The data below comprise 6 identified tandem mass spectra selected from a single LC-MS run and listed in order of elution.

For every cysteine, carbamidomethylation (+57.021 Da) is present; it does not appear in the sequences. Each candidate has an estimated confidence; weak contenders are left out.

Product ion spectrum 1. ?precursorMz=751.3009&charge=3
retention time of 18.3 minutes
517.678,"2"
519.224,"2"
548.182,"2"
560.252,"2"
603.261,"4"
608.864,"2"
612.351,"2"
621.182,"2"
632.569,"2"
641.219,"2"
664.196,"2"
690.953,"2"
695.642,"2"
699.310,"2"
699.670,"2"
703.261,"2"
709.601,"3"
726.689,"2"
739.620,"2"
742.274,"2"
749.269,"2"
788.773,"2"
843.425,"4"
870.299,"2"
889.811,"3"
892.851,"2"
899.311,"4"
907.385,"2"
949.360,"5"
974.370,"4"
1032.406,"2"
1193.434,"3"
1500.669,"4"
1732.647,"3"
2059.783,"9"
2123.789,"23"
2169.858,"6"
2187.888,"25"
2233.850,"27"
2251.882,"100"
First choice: KPMVGVCAEM[+15.9949]CSHDDDCPK
Assignment confidence: strong
Marked peaks:
519.22,y_4
560.25,b_10^2
612.35,b_6
632.57,y_16^3
749.27,y_6
843.43,b_8
870.30,y_14^2
889.81,y_15-H2O^2
2059.78,y_18-CH4SO
2123.79,y_18
2251.88,precursor

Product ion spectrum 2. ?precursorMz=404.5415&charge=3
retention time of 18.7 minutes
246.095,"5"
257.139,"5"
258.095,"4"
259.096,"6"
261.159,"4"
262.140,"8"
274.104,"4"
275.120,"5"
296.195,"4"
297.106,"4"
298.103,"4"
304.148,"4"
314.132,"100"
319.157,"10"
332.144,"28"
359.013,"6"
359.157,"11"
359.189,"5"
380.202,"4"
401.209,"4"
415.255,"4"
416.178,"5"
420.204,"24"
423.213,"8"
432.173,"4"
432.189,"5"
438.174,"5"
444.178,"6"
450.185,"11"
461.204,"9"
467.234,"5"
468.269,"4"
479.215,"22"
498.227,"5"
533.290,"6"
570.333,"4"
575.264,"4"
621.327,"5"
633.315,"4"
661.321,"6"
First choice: GHHFLSITGDK
Assignment confidence: very strong
Marked peaks:
261.16,internal-FL
262.14,y_2
274.10,internal-TGD
304.15,a_3
314.13,b_3-H2O
319.16,y_3
332.14,b_3
359.19,internal-SITG
415.26,internal-LSIT
420.20,y_4
461.20,b_4-H2O
479.22,b_4
533.29,y_5
661.32,b_6-H2O

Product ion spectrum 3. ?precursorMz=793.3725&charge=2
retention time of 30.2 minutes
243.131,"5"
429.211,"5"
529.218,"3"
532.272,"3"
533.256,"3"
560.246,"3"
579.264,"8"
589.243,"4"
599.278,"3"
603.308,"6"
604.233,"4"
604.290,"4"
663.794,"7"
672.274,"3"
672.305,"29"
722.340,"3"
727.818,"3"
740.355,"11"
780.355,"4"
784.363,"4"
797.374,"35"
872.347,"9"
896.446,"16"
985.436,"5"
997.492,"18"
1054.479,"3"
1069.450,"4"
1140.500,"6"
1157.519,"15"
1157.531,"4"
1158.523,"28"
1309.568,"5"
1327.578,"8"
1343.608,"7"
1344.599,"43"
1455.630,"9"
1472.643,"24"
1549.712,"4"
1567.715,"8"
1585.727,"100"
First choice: IEWCTVGHAEQQK
Assignment confidence: very strong
Marked peaks:
243.13,b_2
429.21,b_3
532.27,y_4
579.26,y_10^2
589.24,b_4
603.31,y_5
663.79,y_11-NH3^2
672.27,b_5-H2O
672.31,y_11^2
722.34,y_6-H2O
727.82,y_12-H2O^2
740.36,y_6
780.36,y_7-NH3
784.36,precursor-H2O^2
797.37,y_7
896.45,y_8
997.49,y_9
1054.48,b_9
1140.50,y_10-NH3
1157.53,y_10
1343.61,y_11
1455.63,y_12-NH3
1472.64,y_12
1585.73,precursor

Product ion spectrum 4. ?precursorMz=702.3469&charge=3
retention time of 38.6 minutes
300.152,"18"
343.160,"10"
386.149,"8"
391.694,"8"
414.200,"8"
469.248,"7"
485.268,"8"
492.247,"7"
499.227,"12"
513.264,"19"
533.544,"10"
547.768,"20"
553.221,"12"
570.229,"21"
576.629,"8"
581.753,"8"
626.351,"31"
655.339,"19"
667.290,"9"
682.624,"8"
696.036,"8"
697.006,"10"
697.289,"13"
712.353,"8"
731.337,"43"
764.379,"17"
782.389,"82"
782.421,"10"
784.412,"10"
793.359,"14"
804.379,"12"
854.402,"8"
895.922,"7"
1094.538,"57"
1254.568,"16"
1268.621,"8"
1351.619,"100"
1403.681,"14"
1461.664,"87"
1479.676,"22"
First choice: VAEVNIQPCPSQPCQLHK
Assignment confidence: strong
Marked peaks:
300.15,b_3
343.16,internal-EVN
386.15,internal-QPC
485.27,a_5
513.26,b_5
547.77,y_9^2
570.23,internal-PCPSQ
626.35,b_6
731.34,y_12-H2O^2
782.39,y_6
1094.54,y_9
1254.57,y_10
1351.62,y_11
1461.66,y_12-H2O
1479.68,y_12

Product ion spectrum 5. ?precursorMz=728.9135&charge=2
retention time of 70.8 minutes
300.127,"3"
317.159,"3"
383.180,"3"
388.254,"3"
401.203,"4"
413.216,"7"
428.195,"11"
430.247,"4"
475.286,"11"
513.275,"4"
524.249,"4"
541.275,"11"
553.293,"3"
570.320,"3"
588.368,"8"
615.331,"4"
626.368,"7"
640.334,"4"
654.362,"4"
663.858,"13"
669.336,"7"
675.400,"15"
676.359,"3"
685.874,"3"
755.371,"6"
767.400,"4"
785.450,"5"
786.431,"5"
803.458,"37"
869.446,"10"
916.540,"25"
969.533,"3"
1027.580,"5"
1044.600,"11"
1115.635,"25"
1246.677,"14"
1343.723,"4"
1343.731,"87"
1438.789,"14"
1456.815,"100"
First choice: LPMAQLQSLSQLK
Assignment confidence: very strong
Marked peaks:
388.25,y_3
413.22,b_4
428.20,internal-PMAQ
475.29,y_4
524.25,b_5-NH3
541.28,b_5
588.37,y_5
615.33,y_11-NH3^2
626.37,a_6
654.36,b_6
663.86,y_12-NH3^2
669.34,internal-PMAQLQ
675.40,y_6
785.45,y_7-H2O
786.43,y_7-NH3
803.46,y_7
869.45,b_8
916.54,y_8
1027.58,y_9-NH3
1044.60,y_9
1115.64,y_10
1246.68,y_11
1343.73,y_12
1456.82,precursor

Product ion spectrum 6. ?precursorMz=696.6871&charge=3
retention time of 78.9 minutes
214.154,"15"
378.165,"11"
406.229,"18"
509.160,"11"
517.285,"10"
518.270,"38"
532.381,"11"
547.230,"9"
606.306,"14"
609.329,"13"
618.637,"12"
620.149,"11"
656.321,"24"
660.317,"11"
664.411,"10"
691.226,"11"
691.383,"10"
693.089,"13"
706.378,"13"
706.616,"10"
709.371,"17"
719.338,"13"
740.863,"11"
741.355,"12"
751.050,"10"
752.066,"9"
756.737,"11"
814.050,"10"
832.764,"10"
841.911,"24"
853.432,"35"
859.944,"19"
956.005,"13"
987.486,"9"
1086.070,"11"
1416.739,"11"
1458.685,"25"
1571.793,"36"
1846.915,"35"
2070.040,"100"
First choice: QIFQLFGTHYFSSGTLGGK
Assignment confidence: strong
Marked peaks:
214.15,a_2
517.29,b_4
656.32,y_13^2
706.38,y_8
841.91,y_16-NH3^2
853.43,y_9
1458.69,y_14
1571.79,y_15
1846.92,y_17

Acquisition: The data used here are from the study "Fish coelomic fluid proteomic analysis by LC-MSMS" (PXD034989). Proteins were digested with trypsin. What were the spectra measured on? timsTOF Pro.